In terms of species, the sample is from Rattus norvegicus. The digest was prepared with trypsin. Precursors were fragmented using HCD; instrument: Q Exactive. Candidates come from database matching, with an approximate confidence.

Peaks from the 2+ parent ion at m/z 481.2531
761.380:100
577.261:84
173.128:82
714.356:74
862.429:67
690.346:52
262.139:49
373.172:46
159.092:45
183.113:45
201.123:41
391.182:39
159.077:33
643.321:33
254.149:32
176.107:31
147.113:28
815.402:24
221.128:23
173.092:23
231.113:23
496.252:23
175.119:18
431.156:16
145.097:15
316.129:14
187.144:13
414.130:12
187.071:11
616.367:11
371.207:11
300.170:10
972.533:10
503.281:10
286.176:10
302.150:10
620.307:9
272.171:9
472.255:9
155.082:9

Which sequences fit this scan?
{"VTALWEDK": "near certain, 99%"}

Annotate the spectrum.
mz,ion
145.097,internal TA-CO
147.113,y1
155.082,internal TA-H2O
159.092,W immonium
173.092,internal TA
173.128,a2
183.113,b2-H2O
201.123,b2
254.149,b3-H2O
262.139,y2
286.176,internal TAL
300.170,internal LW
316.129,internal WE
371.207,internal ALW
373.172,y3-H2O
391.182,y3
431.156,internal WED
472.255,internal TALW
577.261,y4
690.346,y5
761.380,y6
862.429,y7

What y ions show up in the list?
y1, y2, y3, y4, y5, y6 and y7.